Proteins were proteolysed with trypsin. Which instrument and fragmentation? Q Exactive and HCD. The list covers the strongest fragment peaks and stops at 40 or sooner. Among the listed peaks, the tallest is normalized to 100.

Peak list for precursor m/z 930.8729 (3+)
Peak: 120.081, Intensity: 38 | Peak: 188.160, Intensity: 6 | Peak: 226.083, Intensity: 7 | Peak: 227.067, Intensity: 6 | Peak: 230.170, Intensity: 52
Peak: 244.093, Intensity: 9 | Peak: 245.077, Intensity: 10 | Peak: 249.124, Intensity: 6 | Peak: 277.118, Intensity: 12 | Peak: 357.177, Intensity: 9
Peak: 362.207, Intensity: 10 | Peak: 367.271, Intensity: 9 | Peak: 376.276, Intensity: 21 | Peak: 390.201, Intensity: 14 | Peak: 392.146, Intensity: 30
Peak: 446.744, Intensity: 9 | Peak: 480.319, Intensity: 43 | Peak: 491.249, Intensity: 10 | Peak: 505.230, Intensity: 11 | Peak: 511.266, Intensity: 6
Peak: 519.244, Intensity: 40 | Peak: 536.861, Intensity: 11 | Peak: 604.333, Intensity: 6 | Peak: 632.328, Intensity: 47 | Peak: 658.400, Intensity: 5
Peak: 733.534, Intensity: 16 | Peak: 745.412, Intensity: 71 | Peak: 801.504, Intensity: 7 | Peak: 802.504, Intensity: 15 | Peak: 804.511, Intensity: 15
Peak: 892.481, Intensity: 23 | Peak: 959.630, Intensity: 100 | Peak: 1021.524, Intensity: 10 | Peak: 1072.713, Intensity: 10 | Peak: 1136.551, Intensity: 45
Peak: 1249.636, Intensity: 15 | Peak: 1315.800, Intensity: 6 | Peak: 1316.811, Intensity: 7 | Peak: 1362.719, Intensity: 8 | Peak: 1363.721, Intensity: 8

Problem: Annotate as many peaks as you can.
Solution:
- 376.276: y1+ +K(+229.16)
- 733.534: y2+ +K(+229.16)
- 367.271: y2++
- 959.630: y4+ +PE
- 480.319: y4++
- 1072.713: y5+ +I
- 536.861: y5++
- 1315.800: y7+ +NE
- 658.400: y7++
- 390.201: b1+ +(+229.16)-C(+57.02)
- 519.244: b2+ +E
- 632.328: b3+ +I
- 745.412: b4+ +L
- 892.481: b5+ +F
- 1021.524: b6+ +E
- 1136.551: b7+ +D
- 1249.636: b8+ +L
- 1362.719: b9+ +L
- 362.207: a1+
- 491.249: a2+
- 604.333: a3+
- 226.083: internal NE-H2O
- 227.067: internal ED-H2O
- 244.093: internal NE
- 245.077: internal ED
- 249.124: internal FE-CO
- 277.118: internal FE
- 357.177: internal LNE
- 392.146: internal FED
- 505.230: internal LFED
- 120.081: immonium F
- 230.170: tag ion
- 1316.811: y7+ M+1
- 1363.721: b9+ M+1

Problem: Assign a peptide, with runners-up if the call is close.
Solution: (+229.16)-C(+57.02)EILFEDLLLNEIPEK(+229.16)K(+229.16)
Match confidence: confident

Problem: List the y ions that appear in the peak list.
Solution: y1, y2, y4, y5 and y7.